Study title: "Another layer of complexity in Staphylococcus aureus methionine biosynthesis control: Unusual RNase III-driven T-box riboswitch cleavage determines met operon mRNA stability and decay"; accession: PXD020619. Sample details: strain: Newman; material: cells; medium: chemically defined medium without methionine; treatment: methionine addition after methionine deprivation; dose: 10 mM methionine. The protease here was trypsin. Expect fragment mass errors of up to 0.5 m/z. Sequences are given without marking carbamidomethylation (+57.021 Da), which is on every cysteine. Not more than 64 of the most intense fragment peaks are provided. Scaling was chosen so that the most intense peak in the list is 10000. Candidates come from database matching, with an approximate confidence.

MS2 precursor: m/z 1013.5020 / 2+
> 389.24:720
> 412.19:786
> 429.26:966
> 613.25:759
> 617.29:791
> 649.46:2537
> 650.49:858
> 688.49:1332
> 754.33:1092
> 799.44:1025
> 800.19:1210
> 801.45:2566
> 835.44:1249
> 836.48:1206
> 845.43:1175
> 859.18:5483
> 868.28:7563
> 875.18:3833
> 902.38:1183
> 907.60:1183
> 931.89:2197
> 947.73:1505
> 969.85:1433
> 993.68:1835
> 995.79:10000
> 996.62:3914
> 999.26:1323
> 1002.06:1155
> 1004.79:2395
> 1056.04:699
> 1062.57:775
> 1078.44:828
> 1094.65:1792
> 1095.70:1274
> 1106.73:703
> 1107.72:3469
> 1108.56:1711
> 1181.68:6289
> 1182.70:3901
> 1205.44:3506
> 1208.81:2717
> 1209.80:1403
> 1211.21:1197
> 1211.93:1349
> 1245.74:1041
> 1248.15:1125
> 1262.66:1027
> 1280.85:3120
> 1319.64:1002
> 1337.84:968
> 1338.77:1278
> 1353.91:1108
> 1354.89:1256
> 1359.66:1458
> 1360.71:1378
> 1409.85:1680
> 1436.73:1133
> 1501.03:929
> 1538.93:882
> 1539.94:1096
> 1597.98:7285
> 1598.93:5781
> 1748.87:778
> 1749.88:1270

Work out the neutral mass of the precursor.
Take the m/z, subtract 1.00728, multiply what remains by 2, and you get 2024.989 Da.

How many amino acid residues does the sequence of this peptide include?
16 residues long.

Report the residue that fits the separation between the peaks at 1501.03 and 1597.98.
Delta = 96.95; match: proline (P) (residue mass 97.05).

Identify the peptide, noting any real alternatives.
QYHPYETPVFDFIEIK
Match probability: 99%

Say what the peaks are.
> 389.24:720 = y(3)+
> 412.19:786 = b(3)-NH3+
> 429.26:966 = b(3)+
> 613.25:759 = ?
> 617.29:791 = ?
> 649.46:2537 = y(5)+
> 650.49:858 = y(5)+ isotope
> 688.49:1332 = ?
> 754.33:1092 = ?
> 799.44:1025 = y(13)++
> 800.19:1210 = ?
> 801.45:2566 = b(6)-NH3+
> 835.44:1249 = ?
> 836.48:1206 = ?
> 845.43:1175 = ?
> 859.18:5483 = y(14)-H2O++
> 868.28:7563 = y(14)++
> 875.18:3833 = ?
> 902.38:1183 = b(7)-NH3+
> 907.60:1183 = ?
> 931.89:2197 = ?
> 947.73:1505 = ?
> 969.85:1433 = ?
> 993.68:1835 = y(8)-NH3+
> 995.79:10000 = ?
> 996.62:3914 = ?
> 999.26:1323 = ?
> 1002.06:1155 = ?
> 1004.79:2395 = precursor-H2O++
> 1056.04:699 = ?
> 1062.57:775 = ?
> 1078.44:828 = ?
> 1094.65:1792 = ?
> 1095.70:1274 = ?
> 1106.73:703 = ?
> 1107.72:3469 = y(9)+
> 1108.56:1711 = y(9)+ isotope
> 1181.68:6289 = ?
> 1182.70:3901 = ?
> 1205.44:3506 = ?
> 1208.81:2717 = y(10)+
> 1209.80:1403 = y(10)+ isotope
> 1211.21:1197 = ?
> 1211.93:1349 = ?
> 1245.74:1041 = b(10)-NH3+
> 1248.15:1125 = ?
> 1262.66:1027 = b(10)+
> 1280.85:3120 = ?
> 1319.64:1002 = ?
> 1337.84:968 = y(11)+
> 1338.77:1278 = ?
> 1353.91:1108 = ?
> 1354.89:1256 = ?
> 1359.66:1458 = b(11)-H2O+
> 1360.71:1378 = ?
> 1409.85:1680 = ?
> 1436.73:1133 = ?
> 1501.03:929 = y(12)+
> 1538.93:882 = ?
> 1539.94:1096 = ?
> 1597.98:7285 = y(13)+
> 1598.93:5781 = y(13)+ isotope
> 1748.87:778 = b(14)-H2O+
> 1749.88:1270 = b(14)-NH3+